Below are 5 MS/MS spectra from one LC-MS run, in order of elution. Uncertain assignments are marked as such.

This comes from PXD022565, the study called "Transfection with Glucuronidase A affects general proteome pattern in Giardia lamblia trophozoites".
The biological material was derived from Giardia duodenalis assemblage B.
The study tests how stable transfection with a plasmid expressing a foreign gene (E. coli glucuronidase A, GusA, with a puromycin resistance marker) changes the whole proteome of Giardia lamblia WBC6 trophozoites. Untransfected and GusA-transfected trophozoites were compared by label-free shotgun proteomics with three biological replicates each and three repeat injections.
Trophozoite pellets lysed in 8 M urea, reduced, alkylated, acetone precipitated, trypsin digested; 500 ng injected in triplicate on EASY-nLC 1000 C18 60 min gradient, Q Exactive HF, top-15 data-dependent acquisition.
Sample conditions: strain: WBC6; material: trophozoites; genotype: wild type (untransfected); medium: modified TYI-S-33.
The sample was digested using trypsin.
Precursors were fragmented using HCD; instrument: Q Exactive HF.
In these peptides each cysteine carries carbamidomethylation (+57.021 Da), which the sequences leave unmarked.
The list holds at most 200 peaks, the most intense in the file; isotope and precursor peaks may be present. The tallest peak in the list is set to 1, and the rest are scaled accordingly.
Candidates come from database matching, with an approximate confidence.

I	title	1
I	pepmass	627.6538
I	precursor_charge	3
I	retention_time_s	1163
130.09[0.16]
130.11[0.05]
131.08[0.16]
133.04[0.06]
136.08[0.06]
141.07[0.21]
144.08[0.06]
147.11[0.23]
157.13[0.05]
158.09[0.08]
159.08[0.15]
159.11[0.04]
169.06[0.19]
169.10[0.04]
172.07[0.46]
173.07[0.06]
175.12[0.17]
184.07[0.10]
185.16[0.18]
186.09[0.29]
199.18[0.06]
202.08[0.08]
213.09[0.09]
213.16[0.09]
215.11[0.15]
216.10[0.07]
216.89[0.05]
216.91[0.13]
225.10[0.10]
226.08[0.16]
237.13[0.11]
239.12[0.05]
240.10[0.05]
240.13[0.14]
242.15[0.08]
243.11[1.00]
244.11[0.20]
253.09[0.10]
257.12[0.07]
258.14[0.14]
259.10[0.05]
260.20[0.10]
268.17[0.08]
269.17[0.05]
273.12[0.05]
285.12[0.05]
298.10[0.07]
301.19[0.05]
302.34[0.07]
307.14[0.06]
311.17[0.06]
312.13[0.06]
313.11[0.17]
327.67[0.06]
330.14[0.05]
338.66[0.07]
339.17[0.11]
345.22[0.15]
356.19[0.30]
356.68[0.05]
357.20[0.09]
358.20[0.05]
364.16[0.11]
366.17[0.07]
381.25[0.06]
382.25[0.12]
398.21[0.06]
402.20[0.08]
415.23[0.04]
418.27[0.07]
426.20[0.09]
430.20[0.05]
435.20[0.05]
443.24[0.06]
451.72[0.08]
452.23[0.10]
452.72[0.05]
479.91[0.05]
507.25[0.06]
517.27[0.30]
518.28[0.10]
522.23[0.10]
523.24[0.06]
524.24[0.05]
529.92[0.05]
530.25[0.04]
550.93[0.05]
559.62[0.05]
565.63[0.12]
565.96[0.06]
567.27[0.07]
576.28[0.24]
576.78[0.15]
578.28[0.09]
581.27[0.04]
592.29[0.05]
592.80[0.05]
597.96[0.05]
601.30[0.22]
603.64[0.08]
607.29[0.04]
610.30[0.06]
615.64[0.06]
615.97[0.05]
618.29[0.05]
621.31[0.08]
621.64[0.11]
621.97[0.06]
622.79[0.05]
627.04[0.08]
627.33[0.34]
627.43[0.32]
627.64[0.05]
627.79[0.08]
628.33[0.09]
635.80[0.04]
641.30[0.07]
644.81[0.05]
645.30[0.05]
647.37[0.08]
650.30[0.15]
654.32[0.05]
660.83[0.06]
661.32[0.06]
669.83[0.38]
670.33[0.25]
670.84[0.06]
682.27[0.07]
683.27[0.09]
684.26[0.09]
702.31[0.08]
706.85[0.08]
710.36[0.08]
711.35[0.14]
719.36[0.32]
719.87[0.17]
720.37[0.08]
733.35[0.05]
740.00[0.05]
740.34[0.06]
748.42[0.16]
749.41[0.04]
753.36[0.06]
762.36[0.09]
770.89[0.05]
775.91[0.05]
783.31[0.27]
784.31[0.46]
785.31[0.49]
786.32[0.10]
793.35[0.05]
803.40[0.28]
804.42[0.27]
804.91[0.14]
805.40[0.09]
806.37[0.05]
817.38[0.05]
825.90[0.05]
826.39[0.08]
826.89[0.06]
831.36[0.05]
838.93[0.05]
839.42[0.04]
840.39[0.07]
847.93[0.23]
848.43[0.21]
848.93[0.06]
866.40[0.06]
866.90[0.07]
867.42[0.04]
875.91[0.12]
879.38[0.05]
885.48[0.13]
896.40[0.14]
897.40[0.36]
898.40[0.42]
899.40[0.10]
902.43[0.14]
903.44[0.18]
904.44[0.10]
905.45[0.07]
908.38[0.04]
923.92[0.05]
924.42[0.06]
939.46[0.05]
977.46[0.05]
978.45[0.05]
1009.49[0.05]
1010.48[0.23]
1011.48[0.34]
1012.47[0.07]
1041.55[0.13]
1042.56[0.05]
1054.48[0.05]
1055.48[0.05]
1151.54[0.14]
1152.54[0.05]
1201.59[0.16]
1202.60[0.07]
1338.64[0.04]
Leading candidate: ANSGIVHCGVHTTQGTLK as its M+1 isotope
Certainty: good, 90%
Elemental formula: C78H130N26O26S; Explained intensity: 29%; Backbone bonds with an ion: 15 of 17; Measured neutral mass: 1879.940 Da (M+1 peak); Order not shown by the fragments: T13-Q14, G15-T16
Identified fragments: 669.83 is y_12++, 897.40 is b_9 13C, 719.36 is y_13++, 186.09 is b_2, 670.33 is y_12++ 13C, 847.93 is y_16++, 147.11 is y_1, 601.30 is y_11++, 848.43 is y_16++ 13C, 169.06 is b_2-NH3, 719.87 is y_13++ 13C, 313.11 is b_4-NH3, 748.42 is y_7, 1201.59 is y_11, 130.09 is y_1-NH3, 258.14 is int(SGI), 240.13 is int(SGI-H2O), 896.40 is b_9, 885.48 is y_8, 1041.55 is y_10, 565.63 is y_16+++, 621.64 is parent-NH3+++, 260.20 is y_2, 426.20 is b_5-NH3, 158.09 is a_2, 647.37 is y_6, 710.36 is y_13-H2O++, 621.31 is parent-H2O+++, 603.64 is y_17+++, 720.37 is y_13++ 13C2, 418.27 is y_4, 1202.60 is y_11 13C, 312.13 is b_4-H2O, 670.84 is y_12++ 13C2, 565.96 is y_16+++ 13C, 660.83 is y_12-H2O++, 443.24 is y_8++, 848.93 is y_16++ 13C2, 661.32 is y_12-NH3++, 133.04 is immonium C(cam), 621.97 is parent-NH3+++ 13C, 879.38 is b_9-NH3, 978.45 is b_10-NH3, 1042.56 is y_10 13C, 592.80 is y_11-NH3++, 273.12 is b_3, 259.10 is int(NSG), 838.93 is y_16-H2O++, 977.46 is b_10-H2O, 330.14 is b_4, 775.91 is y_14++, 592.29 is y_11-H2O++, 867.42 is b_17++

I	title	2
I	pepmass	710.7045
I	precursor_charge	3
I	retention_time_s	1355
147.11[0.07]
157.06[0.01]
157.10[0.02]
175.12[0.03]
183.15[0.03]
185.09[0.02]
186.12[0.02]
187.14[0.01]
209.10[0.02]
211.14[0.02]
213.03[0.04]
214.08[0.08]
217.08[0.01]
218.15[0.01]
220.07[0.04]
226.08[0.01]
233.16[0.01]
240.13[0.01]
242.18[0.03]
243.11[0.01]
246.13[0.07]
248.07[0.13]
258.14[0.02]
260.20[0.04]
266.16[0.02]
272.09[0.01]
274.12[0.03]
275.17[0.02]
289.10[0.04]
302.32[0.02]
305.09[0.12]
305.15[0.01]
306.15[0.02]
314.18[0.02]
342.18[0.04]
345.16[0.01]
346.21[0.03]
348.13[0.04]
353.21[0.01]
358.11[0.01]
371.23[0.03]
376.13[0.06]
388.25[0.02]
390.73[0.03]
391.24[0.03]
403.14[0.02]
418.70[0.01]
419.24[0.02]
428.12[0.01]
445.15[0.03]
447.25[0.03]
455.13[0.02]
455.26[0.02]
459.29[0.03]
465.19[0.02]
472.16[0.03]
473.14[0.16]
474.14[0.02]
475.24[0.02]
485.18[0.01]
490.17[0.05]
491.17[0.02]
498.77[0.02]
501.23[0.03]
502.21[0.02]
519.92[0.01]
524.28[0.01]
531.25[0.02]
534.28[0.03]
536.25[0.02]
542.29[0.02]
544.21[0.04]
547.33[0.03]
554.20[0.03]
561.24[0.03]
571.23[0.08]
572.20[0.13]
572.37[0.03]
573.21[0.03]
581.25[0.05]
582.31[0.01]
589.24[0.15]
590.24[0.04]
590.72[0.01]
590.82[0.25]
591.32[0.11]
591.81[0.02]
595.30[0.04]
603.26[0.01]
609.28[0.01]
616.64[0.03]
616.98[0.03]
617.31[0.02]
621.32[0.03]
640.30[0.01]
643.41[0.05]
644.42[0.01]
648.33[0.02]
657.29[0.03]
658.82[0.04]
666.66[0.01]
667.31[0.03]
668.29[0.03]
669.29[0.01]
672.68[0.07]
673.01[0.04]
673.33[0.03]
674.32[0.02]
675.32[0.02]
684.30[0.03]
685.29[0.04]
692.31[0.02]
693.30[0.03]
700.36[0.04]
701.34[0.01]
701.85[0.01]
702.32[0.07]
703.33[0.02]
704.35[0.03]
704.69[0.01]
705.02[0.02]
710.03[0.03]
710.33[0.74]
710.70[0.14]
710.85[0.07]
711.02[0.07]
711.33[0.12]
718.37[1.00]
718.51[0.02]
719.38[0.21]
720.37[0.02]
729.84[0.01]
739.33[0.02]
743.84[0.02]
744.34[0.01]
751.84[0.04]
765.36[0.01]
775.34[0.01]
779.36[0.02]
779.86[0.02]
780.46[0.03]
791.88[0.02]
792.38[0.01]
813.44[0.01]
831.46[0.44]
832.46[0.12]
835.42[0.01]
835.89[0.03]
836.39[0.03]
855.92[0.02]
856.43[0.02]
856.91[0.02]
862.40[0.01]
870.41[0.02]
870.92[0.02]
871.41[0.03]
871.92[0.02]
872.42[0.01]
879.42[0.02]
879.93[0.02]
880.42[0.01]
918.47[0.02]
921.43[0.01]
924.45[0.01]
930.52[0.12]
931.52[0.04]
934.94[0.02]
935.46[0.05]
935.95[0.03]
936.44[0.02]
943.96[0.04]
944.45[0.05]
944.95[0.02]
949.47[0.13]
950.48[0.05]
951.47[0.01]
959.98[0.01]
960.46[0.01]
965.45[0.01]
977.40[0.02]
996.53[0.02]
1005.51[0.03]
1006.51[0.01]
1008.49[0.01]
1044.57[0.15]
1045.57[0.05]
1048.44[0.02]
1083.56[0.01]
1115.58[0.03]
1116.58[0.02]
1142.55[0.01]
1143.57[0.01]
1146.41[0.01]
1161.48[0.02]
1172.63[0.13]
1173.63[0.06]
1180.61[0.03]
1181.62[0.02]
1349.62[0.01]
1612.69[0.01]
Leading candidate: not identified
Measured neutral mass: 2129.092 Da
Several fragments fit a peptide of similar m/z: SCGANVIPSSTGAAK (2+), giving 147.11 is y_1, 218.15 is y_2, 248.07 is b_2, 305.09 is b_3, 346.21 is y_4, 376.13 is b_4, 490.17 is b_5, 589.24 is b_6, 621.32 is y_7, 702.32 is b_7, 718.37 is y_8, 831.46 is y_9, 930.52 is y_10, 1044.57 is y_11, 1172.63 is y_13

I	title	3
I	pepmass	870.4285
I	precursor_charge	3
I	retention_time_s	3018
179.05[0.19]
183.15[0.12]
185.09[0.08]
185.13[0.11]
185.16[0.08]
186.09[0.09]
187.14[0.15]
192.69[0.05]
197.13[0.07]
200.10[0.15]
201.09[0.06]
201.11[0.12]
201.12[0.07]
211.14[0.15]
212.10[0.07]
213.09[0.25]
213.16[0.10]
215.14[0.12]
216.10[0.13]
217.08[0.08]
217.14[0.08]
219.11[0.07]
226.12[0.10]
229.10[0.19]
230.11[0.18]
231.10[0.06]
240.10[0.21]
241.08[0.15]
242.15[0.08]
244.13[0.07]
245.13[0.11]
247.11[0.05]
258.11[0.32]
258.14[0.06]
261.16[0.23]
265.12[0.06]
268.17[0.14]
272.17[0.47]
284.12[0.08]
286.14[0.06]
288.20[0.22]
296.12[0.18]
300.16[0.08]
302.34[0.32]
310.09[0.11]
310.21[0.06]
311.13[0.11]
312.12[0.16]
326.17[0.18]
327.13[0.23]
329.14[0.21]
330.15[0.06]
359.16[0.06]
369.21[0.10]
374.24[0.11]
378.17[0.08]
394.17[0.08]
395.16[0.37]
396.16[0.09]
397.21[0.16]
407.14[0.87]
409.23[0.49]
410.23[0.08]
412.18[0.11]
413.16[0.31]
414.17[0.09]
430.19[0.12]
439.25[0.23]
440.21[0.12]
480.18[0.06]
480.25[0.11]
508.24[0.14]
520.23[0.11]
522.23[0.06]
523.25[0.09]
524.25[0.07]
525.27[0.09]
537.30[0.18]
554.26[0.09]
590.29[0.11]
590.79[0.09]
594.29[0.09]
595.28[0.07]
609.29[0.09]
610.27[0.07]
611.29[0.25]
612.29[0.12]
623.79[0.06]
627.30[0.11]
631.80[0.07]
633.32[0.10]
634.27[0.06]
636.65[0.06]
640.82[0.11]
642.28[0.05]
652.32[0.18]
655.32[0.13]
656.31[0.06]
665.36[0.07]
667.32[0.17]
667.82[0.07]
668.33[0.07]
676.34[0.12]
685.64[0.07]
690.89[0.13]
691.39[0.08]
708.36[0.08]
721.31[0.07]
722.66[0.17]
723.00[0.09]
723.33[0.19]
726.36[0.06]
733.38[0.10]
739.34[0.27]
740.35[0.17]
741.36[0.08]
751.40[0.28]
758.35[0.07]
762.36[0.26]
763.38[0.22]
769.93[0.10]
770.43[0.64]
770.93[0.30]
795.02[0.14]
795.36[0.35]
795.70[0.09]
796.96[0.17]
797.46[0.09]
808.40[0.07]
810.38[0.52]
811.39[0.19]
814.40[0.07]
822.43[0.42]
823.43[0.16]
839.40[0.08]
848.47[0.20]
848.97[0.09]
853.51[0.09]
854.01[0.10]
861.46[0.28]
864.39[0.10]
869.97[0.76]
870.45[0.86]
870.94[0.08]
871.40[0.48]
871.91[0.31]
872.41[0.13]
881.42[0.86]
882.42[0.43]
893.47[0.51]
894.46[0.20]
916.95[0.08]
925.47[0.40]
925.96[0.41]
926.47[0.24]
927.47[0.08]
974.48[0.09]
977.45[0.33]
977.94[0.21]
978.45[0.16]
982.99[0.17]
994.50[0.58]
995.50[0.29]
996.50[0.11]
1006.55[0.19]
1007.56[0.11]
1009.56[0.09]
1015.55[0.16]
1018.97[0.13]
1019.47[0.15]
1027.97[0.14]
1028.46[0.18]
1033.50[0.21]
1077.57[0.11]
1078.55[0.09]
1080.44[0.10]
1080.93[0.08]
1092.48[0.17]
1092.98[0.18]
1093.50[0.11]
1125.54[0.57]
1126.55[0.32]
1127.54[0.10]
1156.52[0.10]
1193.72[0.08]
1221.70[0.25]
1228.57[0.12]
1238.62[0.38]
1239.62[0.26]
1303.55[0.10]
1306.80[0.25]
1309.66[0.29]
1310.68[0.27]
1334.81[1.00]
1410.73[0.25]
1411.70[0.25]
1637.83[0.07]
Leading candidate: no confident match
Measured neutral mass: 2608.264 Da
Several fragments fit a peptide of similar m/z: QEATLTNPDNLTALMIAAQSDHPR (3+), giving 258.11 is b_2, 272.17 is y_2, 329.14 is b_3, 409.23 is y_3, 430.19 is b_4, 611.29 is y_5, 810.38 is y_7, 881.42 is y_8, 994.50 is y_9, 1125.54 is y_10

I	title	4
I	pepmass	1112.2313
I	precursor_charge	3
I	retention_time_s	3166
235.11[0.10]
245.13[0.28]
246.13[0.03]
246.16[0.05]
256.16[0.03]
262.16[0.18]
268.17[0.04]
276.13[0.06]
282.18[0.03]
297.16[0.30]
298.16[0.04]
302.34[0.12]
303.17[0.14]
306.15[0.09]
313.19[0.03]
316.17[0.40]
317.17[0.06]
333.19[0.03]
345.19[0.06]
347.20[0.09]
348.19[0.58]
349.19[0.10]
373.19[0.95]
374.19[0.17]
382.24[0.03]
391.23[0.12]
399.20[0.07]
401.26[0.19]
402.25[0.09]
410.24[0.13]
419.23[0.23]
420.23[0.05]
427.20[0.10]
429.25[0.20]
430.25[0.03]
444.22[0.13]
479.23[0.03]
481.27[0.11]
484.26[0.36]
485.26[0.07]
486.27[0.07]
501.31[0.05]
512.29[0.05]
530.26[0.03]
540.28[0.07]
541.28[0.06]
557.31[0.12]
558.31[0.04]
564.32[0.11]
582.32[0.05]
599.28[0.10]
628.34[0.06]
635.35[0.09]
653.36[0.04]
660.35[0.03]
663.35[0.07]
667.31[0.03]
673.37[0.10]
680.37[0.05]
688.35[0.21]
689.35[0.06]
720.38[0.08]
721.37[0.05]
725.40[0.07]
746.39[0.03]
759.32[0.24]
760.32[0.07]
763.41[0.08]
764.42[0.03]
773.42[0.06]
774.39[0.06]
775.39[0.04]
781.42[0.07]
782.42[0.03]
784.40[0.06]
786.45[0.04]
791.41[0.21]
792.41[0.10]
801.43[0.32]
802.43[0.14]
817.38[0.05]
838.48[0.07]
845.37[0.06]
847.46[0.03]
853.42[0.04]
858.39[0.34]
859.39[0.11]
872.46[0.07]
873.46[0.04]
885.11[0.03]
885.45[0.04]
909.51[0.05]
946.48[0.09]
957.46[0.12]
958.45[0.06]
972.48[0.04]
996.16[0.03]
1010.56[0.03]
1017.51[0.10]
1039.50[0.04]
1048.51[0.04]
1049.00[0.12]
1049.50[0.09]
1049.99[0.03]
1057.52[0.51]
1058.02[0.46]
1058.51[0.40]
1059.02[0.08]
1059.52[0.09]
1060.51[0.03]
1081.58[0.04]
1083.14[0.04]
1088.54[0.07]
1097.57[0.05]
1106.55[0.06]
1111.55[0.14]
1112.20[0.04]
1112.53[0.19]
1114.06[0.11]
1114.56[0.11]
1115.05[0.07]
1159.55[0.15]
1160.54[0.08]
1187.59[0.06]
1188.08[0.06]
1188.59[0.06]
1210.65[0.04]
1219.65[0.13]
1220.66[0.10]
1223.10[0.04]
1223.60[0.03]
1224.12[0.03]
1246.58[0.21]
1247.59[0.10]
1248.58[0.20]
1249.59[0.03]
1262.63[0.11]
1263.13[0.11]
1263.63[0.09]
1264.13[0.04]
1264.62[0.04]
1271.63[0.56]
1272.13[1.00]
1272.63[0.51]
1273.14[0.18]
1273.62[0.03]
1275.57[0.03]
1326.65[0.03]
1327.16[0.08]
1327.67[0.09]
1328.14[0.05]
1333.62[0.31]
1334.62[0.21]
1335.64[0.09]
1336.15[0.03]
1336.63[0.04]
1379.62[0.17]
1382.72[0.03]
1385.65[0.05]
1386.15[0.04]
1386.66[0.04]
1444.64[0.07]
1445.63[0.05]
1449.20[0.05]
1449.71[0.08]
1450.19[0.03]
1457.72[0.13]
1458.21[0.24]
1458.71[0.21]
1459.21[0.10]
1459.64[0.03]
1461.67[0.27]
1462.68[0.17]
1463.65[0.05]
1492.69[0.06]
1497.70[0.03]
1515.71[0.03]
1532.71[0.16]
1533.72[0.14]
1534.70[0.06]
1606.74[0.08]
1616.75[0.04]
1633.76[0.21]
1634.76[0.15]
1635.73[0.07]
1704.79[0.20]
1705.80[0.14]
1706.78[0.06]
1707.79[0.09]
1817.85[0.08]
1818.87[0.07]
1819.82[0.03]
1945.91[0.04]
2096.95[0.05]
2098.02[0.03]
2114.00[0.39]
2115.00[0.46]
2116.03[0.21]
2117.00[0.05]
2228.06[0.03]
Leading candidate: no peptide assigned
Measured neutral mass: 3333.672 Da

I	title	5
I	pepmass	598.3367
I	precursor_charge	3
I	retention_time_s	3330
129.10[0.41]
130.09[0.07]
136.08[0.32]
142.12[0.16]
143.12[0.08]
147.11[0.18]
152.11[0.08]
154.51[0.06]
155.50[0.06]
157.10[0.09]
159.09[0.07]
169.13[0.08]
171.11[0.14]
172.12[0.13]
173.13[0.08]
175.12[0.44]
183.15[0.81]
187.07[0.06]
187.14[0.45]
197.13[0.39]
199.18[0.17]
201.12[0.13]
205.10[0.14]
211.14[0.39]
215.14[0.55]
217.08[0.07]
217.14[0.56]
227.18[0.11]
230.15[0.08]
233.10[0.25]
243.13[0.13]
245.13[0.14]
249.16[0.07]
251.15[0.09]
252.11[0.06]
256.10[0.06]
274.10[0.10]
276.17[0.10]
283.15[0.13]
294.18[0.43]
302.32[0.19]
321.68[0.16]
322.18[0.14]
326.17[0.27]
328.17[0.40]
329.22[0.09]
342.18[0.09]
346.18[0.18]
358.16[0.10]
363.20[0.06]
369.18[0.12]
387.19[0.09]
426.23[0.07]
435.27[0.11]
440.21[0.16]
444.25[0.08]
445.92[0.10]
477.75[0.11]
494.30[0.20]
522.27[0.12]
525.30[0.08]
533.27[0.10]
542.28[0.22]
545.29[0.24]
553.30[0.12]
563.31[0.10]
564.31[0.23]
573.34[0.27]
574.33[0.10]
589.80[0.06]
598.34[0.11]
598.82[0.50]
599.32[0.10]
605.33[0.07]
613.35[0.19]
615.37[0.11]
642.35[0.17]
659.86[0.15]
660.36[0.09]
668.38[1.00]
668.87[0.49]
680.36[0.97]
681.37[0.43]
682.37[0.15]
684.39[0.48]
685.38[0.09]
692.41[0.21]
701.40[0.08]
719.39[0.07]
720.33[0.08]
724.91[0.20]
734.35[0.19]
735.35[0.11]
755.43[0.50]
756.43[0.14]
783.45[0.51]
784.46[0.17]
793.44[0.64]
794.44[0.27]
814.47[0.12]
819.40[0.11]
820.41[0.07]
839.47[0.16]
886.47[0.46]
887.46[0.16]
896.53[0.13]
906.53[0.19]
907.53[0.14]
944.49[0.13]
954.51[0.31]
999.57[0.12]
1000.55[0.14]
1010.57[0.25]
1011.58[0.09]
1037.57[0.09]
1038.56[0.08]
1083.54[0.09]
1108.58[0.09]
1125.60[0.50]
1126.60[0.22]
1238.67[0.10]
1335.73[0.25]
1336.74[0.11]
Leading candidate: TKVSEPIMILGESLFK as its M+1 isotope
Certainty: good, 90%
Elemental formula: C82H138N18O24S; Explained intensity: 27%; Backbone bonds with an ion: 11 of 15; Measured neutral mass: 1791.988 Da (M+1 peak); Order not shown by the fragments: T1-K2, S4-E5, G11-E12, S13-L14
Identified fragments: 680.36 is y_6, 793.44 is y_7, 755.43 is b_7, 886.47 is b_8, 681.37 is y_6 13C, 294.18 is y_2, 129.10 is y_1-H2O, 794.44 is y_7 13C, 545.29 is b_5, 494.30 is y_4, 906.53 is y_8, 147.11 is y_1, 642.35 is b_6, 321.68 is b_6++, 682.37 is y_6 13C2, 322.18 is b_6++ 13C, 756.43 is b_7 13C, 907.53 is y_8 13C, 274.10 is int(GES), 276.17 is y_2-H2O, 342.18 is int(PIM), 329.22 is b_3, 1037.57 is y_9, 387.19 is int(LGES), 230.15 is b_2, 444.25 is int(KVSE), 130.09 is y_1-NH3, 605.33 is y_5-H2O, 256.10 is int(GES-H2O)